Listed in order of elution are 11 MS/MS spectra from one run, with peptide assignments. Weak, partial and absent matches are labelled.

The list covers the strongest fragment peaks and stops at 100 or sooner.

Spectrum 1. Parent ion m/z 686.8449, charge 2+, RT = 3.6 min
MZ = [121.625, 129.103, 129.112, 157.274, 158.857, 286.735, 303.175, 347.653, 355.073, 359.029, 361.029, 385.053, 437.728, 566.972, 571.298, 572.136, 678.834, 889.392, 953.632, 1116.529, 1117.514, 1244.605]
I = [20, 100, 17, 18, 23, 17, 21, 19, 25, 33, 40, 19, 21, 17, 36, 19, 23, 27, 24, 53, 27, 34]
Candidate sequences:
1. KQQVQEAEEQR, 0.90
Modifications: none | Precursor error: +0.7 ppm | Matched intensity: 24% | Backbone bonds with an ion: 4 of 10 | Taxon: Aspergillus brasiliensis
Peak annotations:
  129.112 imm R
  303.175 y2
  889.392 y7
  1116.529 y9
  1244.605 y10

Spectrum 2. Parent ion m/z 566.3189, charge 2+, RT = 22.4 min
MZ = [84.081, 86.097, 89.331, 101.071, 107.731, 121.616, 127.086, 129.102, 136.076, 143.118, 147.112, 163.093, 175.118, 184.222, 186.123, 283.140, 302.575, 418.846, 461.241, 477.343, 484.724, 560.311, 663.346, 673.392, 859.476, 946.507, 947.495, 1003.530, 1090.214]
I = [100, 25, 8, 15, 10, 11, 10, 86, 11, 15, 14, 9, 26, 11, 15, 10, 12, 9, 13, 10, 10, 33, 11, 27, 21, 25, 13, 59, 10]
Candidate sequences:
1. KGSWLVNTAR, 0.99
Modifications: none | Precursor error: +3.2 ppm | Matched intensity: 55% | Backbone bonds with an ion: 7 of 9 | Taxon: Aspergillus brasiliensis
Peak annotations:
  84.081 imm K-NH3
  86.097 imm L/I
  175.118 y1
  186.123 b2
  461.241 y4
  560.311 y5
  673.392 y6
  859.476 y7
  946.507 y8
  1003.530 y9

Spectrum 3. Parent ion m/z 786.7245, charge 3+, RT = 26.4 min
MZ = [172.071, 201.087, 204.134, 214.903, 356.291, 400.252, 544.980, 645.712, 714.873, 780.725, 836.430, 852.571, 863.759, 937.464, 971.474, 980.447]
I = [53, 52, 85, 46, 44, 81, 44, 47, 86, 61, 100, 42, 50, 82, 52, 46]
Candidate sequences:
1. EAGNLSDDKPEPVRGTYEPVGK, 0.90
Modifications: none | Precursor error: +0.7 ppm | Matched intensity: 62% | Backbone bonds with an ion: 6 of 21 | Taxon: Aspergillus brasiliensis
Peak annotations:
  172.071 internal GN
  201.087 b2
  204.134 y2
  400.252 y4
  714.873 y13++
  780.725 precursor-H2O+++
  836.430 y15++
  937.464 y17++

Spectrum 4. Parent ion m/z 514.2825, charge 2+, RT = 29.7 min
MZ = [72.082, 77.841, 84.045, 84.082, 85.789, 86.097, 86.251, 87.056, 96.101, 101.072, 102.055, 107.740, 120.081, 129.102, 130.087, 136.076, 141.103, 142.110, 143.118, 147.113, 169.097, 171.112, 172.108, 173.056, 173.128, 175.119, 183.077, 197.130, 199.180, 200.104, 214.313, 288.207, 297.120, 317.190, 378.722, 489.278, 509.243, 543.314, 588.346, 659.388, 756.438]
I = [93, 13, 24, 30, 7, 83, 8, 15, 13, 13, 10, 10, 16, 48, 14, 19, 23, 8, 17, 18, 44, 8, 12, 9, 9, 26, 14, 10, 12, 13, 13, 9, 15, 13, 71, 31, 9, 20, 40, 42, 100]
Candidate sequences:
1. GDVPAVNSIR, 0.99
Modifications: none | Precursor error: +4.5 ppm | Matched intensity: 62% | Backbone bonds with an ion: 7 of 9 | Taxon: Aspergillus brasiliensis
Peak annotations:
  72.082 imm V
  86.097 imm L/I
  87.056 imm N
  141.103 internal PA-CO
  143.118 internal AV-CO
  169.097 internal PA
  171.112 internal AV
  173.056 b2
  175.119 y1
  197.130 internal VP
  288.207 y2
  378.722 y7++
  489.278 y4
  588.346 y5
  659.388 y6
  756.438 y7

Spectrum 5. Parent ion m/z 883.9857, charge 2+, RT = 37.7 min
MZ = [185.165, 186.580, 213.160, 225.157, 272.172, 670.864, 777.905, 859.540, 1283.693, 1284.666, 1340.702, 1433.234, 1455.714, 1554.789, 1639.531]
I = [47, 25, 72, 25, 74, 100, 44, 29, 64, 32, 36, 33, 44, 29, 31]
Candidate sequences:
1. VLVDGPSTEEQKIVPR, 0.90
Modifications: none | Precursor error: -0.3 ppm | Matched intensity: 68% | Backbone bonds with an ion: 4 of 15 | Taxon: Aspergillus brasiliensis
Peak annotations:
  185.165 a2
  213.160 b2
  272.172 y2
  670.864 y12++
  777.905 y14++
  1283.693 y11
  1340.702 y12
  1554.789 y14

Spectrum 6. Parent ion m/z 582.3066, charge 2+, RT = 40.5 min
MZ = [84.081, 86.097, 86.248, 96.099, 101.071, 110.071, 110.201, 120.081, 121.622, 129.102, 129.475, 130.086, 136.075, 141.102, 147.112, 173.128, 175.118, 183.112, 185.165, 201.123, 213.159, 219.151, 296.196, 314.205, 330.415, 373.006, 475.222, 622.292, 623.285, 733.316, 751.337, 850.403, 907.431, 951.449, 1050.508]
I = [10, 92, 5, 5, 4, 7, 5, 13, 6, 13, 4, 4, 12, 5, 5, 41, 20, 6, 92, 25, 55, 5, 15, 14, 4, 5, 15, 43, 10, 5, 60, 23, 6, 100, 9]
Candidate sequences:
1. IVTVEFGNER, 0.99
Modifications: none | Precursor error: +0.4 ppm | Matched intensity: 84% | Backbone bonds with an ion: 7 of 9 | Taxon: Aspergillus brasiliensis
Peak annotations:
  86.097 imm L/I
  120.081 imm F
  173.128 internal VT-CO
  175.118 y1
  183.112 internal VT-H2O
  185.165 a2
  201.123 internal VT
  213.159 b2
  296.196 b3-H2O
  314.205 b3
  475.222 y4
  622.292 y5
  751.337 y6
  850.403 y7
  951.449 y8
  1050.508 y9

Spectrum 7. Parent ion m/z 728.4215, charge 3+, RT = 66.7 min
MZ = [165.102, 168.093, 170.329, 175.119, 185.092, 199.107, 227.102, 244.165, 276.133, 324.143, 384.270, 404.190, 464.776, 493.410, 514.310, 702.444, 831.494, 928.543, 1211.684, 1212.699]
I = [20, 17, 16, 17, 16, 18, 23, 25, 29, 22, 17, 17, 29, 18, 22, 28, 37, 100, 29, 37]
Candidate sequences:
1. FQQVLVKEPSVPETISILR, 0.90
Modifications: none | Precursor error: +3.0 ppm | Matched intensity: 68% | Backbone bonds with an ion: 8 of 18 | Taxon: Aspergillus brasiliensis
Peak annotations:
  175.119 y1
  185.092 internal PS
  199.107 internal EP-CO
  227.102 internal EP
  276.133 b2
  404.190 b3
  464.776 y8++
  514.310 y9++
  702.444 y6
  831.494 y7
  928.543 y8
  1211.684 y11

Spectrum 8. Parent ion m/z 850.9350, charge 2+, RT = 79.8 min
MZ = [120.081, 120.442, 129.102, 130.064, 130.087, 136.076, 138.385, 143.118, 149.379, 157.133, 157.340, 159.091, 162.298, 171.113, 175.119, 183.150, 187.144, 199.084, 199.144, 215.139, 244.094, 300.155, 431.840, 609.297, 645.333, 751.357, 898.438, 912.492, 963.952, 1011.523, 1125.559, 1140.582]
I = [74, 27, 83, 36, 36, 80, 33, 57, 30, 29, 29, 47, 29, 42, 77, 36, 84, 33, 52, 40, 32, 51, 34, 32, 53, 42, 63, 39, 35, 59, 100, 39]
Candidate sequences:
1. AVEYINLFGYDQIR, 0.90
Modifications: none | Precursor error: -0.9 ppm | Matched intensity: 39% | Backbone bonds with an ion: 6 of 13 | Taxon: Aspergillus brasiliensis
Peak annotations:
  120.081 imm F
  136.076 imm Y
  143.118 a2
  171.113 b2
  175.119 y1
  300.155 b3
  898.438 y7
  1011.523 y8
  1125.559 y9

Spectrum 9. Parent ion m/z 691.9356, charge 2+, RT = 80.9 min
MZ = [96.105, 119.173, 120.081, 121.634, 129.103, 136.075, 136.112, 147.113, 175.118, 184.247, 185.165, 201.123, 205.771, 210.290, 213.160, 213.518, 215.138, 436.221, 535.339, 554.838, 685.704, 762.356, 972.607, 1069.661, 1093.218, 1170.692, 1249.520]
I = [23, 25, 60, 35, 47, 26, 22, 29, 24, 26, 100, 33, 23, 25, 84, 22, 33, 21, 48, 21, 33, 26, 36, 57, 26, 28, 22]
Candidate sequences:
1. VITPSSLVQLVVK, 0.90
Modifications: none | Precursor error: +1.6 ppm | Matched intensity: 45% | Backbone bonds with an ion: 4 of 12 | Taxon: Aspergillus brasiliensis
Peak annotations:
  129.103 y1-H2O
  147.113 y1
  185.165 a2
  213.160 b2
  535.339 y10++
  972.607 y9
  1069.661 y10
  1170.692 y11

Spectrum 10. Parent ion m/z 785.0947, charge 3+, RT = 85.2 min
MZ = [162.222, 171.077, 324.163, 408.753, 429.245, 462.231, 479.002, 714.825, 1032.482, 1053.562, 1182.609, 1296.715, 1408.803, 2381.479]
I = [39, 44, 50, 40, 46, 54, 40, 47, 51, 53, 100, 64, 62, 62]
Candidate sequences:
1. STTPSAISSLLLELDLHLATDR, 0.60
Peak annotations:
  171.077 b2-H2O
  462.231 y4
  1053.562 y9
  1182.609 y10
  1408.803 y12

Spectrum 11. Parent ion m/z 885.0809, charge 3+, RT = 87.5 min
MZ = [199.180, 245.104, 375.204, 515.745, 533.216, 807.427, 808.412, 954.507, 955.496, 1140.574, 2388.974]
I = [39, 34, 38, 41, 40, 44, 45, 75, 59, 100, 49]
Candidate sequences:
1. NFLM(+15.99)TAGFPGADM(+15.99)GAWFLDSVAFR, 0.60
Peak annotations:
  375.204 b3
  807.427 y7
  954.507 y8
  1140.574 y9

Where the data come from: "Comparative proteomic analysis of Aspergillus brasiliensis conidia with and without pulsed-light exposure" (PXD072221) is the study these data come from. Material from Aspergillus brasiliensis CBS 101740 was analysed. The protease here was trypsin. Instrument = Q Exactive HF.